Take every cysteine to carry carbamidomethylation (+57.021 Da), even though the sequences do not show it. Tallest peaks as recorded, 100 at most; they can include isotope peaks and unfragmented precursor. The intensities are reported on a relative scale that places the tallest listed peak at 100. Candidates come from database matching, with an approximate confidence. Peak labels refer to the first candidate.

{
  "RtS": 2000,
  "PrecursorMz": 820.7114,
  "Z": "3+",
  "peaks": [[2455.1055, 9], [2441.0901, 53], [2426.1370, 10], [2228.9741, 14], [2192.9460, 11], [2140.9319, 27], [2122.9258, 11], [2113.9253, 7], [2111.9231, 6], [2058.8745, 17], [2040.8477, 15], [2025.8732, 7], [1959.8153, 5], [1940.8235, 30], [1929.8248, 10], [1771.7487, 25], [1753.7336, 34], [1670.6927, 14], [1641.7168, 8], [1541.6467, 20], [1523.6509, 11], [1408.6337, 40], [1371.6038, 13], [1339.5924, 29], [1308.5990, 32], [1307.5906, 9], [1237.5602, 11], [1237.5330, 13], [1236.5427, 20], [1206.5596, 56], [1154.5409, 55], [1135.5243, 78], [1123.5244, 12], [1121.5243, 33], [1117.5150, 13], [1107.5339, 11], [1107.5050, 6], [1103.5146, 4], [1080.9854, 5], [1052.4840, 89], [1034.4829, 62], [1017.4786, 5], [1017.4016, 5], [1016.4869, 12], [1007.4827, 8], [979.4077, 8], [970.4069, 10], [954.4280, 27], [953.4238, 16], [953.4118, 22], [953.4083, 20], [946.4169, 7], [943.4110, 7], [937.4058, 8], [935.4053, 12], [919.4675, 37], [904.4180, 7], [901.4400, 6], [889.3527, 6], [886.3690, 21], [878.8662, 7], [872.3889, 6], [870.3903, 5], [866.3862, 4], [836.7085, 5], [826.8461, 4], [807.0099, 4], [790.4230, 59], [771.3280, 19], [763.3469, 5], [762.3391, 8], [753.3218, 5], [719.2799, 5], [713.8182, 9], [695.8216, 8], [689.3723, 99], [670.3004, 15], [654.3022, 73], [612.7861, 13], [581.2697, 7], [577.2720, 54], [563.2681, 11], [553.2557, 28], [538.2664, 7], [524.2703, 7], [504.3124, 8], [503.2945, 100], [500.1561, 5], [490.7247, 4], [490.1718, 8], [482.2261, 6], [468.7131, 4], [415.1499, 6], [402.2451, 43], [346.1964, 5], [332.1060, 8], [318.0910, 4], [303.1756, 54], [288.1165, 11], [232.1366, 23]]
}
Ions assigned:
- 232.14: y2 +GR
- 303.18: y3 +A
- 402.25: y4 +V
- 503.29: y5 +T
- 689.37: y6 +W
- 790.42: y7 +T
- 919.47: y8 +E
- 1034.48: y9 +D
- 1121.52: y10 +S
- 1236.54: y11 +D
- 1307.59: y12 +A
- 1408.63: y13 +T
- 954.43: y18^2+
- 553.26: b5
- 654.30: b6 +T
- 866.39: b8 +PD
- 953.41: b9 +S
- 1052.48: b10 +V
- 577.27: b11^2+ +T
- 612.79: b12^2+ +A
- 1339.59: b13 +D
- 670.30: b13^2+
- 713.82: b14^2+ +S
- 1541.65: b15 +D
- 771.33: b15^2+
- 1670.69: b16 +E
- 1771.75: b17 +T
- 886.37: b17^2+
- 979.41: b18^2+ +W
- 2058.87: b19 +T
- 2228.97: b21 +VA
- 901.44: y8-H2O
- 1016.49: y9-H2O
- 1103.51: y10-H2O
- 695.82: y13-H2O^2+
- 935.41: b9-H2O
- 1135.52: b11-H2O
- 1206.56: b12-H2O
- 1523.65: b15-H2O
- 826.85: b16-H2O^2+
- 1753.73: b17-H2O
- 1940.82: b18-NH3
- 970.41: b18-H2O^2+
- 2040.85: b19-H2O
- 2140.93: b20-NH3
- 288.12: int TAD
- 318.09: int DSD
- 332.11: int SDE
Proposed sequence: MNAHVTPDSVTADSDETWTVAGR, confident
Formula: C102H158N30O39S; Precursor mass error: +4.1 ppm; Bonds covered: 16 of 22; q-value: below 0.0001; Species: Caulobacter vibrioides; Measured neutral mass: 2459.112 Da

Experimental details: Origin (species): Caulobacter vibrioides NA1000. Recorded for this sample: strain: NA1000; material: whole cells. The sample was digested using trypsin. The mass spectrometer was timsTOF Pro.